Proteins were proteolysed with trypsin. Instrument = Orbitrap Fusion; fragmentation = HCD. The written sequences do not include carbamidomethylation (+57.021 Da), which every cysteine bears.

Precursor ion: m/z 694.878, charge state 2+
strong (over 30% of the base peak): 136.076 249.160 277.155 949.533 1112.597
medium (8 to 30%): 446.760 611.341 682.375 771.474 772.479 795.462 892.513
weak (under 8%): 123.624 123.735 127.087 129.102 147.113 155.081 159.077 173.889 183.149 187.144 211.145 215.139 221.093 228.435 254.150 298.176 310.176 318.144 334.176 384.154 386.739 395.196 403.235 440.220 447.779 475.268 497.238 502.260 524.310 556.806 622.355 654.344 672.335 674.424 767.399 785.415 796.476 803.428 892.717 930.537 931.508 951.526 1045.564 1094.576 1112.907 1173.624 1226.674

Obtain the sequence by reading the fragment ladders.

Taking the precursor at m/z 694.878 with its charge of 2+, we get a neutral mass of 1387.741 Da.

y series from the C-terminal end, starting value H2O + H+ (19.018):
y1 147.113: +128.095 = K
y2 310.176: +163.063 = Y
y4 524.310: +214.134 = a gap, perhaps L/I + T
y5 611.341: +87.031 = S
y6 682.375: +71.034 = A
y7 795.462: +113.087 = L/I
y8 892.513: +97.051 = P
y9 949.533: +57.020 = G
y10 1112.597: +163.064 = Y
Going from the last y ion to the whole peptide (MH+): 276.15 = a gap, perhaps L/I + Y

Series: b; read from: N-terminus; start: a proton (1.007):
b2 277.155: +276.148 = a gap, perhaps L/I + Y
b3 440.220: +163.065 = Y
b4 497.238: +57.018 = G

That gives {276.148}YGPLAS{214.134}YK; these steps do not settle the rest. L is written for L/I.

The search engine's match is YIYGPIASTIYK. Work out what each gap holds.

The gap of 276.148 is YI, calculated 276.147.
The gap of 214.134 is TI, calculated 214.132.
Total: 1387.739 Da calculated, 1387.741 Da from the precursor.

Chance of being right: 0.99
Matched peaks:
y1: 147.113
y2: 310.176
y4: 524.310
y5: 611.341
y6: 682.375
y7: 795.462
y8: 892.513
y8^2: 446.760
y9: 949.533
y9^2: 475.268
y10: 1112.597
y10^2: 556.806
b2: 277.155
b3: 440.220
b4: 497.238
y1-H2O: 129.102
a2: 249.160
internal GP-CO: 127.087
internal GP: 155.081
internal AS: 159.077
internal PI-CO: 183.149
internal TI-CO: 187.144
internal PI: 211.145
internal TI: 215.139
internal YG: 221.093
internal YGP: 318.144
internal IYG: 334.176
imm(Y): 136.076